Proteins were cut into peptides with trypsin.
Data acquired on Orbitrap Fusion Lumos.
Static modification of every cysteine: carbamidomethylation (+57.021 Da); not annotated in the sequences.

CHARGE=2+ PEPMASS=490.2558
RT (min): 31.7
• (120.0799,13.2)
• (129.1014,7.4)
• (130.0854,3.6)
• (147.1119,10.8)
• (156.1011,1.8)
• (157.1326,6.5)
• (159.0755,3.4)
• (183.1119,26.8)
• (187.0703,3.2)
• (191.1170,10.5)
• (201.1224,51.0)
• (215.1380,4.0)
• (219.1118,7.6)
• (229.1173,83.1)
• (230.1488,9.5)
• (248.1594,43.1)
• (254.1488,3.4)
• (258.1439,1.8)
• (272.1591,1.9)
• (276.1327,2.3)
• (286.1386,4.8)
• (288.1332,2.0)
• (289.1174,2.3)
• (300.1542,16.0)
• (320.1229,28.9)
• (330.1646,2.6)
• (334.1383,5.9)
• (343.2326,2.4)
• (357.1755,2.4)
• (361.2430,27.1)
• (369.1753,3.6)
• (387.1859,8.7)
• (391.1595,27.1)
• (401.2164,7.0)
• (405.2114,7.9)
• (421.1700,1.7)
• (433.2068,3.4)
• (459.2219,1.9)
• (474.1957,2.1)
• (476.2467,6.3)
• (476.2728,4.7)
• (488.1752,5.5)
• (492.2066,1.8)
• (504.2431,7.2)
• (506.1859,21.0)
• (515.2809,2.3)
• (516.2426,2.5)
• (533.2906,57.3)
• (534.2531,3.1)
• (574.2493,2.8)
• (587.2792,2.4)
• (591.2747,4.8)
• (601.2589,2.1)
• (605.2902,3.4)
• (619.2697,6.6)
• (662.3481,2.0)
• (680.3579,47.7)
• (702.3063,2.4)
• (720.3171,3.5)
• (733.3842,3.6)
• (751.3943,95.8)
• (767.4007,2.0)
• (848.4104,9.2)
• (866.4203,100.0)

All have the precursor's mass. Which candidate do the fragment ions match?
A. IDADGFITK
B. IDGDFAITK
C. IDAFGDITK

C; IDAFGDITK.

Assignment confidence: almost certain
Ion assignments: 866.4203 (y8), 751.3943 (y7), 229.1173 (b2), 533.2906 (y5), 201.1224 (a2), 680.3579 (y6), 248.1594 (y2), 320.1229 (int(FGD)), 361.2430 (y3), 391.1595 (int(DAFG)), 300.1542 (b3), 120.0799 (Imm-F), 147.1119 (y1), 191.1170 (int(AF-CO)), 230.1488 (y2-H2O), 848.4104 (y8-H2O), 387.1859 (int(GDIT)), 219.1118 (int(AF)), 129.1014 (y1-H2O), 504.2431 (b5), 619.2697 (b6), 476.2467 (a5), 334.1383 (int(DAF)), 591.2747 (a6), 286.1386 (int(GDI)), 476.2728 (y4), 215.1380 (int(IT)), 130.0854 (y1-NH3), 733.3842 (y7-H2O), 433.2068 (int(FGDI)), 159.0755 (int(DA-CO)), 187.0703 (int(DA)), 330.1646 (int(DIT)), 343.2326 (y3-H2O), 276.1327 (int(AFG)), 515.2809 (y5-H2O), 601.2589 (b6-H2O), 662.3481 (y6-H2O), 272.1591 (a3), 258.1439 (y5-H2O++)